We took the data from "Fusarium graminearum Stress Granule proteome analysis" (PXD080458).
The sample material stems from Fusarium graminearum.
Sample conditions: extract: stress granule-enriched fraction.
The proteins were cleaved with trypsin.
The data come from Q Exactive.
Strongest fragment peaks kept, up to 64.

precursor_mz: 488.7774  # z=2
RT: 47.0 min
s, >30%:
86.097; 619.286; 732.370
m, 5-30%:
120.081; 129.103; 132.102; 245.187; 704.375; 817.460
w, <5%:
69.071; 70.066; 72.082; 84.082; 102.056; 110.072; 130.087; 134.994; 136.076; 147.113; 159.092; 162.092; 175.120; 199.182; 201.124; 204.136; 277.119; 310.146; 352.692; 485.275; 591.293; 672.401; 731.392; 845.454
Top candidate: FRDAEIIL
Confidence: 90%
Other contenders: -
Mods: none
Formula: C45H73N11O13
Error: +1.3 ppm
Intensity explained: 83%
Backbone bonds with an ion: 3 of 7
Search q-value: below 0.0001
Protein: NAD-dependent epimerase/dehydratase domain-containing protein (FUG_LOCUS220948, A0A4E9E060)
Residues: 376-383
Organism: Gibberella zeae
Stretches of unproven order: F1-E5
Matched peaks: 86.10 is immonium L/I | 102.06 is immonium E | 120.08 is immonium F | 132.10 is y1 | 245.19 is y2 | 310.15 is b5++ | 591.29 is a5 | 619.29 is b5 | 704.38 is a6 | 732.37 is b6 | 817.46 is a7 | 845.45 is b7